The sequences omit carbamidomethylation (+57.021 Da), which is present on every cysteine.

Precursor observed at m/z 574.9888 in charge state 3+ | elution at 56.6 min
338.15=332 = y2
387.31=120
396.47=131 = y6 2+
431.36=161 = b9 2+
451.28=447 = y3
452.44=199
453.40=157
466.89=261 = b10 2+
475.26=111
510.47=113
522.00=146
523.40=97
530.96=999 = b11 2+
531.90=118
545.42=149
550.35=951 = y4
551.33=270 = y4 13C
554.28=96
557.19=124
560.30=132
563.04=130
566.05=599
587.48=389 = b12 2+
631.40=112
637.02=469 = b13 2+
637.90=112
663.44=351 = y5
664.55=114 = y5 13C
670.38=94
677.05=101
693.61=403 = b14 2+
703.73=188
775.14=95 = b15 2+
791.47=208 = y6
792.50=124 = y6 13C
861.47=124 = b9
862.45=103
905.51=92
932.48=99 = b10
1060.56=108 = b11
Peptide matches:
1. AAGHPQADIAQIVLYR (near certain, 99%)
PTMs: none
Elemental formula: C77H123N23O22
Monoisotopic mass: 1721.9213 Da
Intensity explained: 66%
Backbone bonds with an ion: 7 of 15
Observed mass: 1721.945 Da

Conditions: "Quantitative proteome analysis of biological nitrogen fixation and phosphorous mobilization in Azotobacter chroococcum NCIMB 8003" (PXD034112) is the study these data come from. Enzyme: trypsin. Measured on Orbitrap Fusion (CID). Low-resolution MS/MS; allow 0.5 m/z on fragment masses.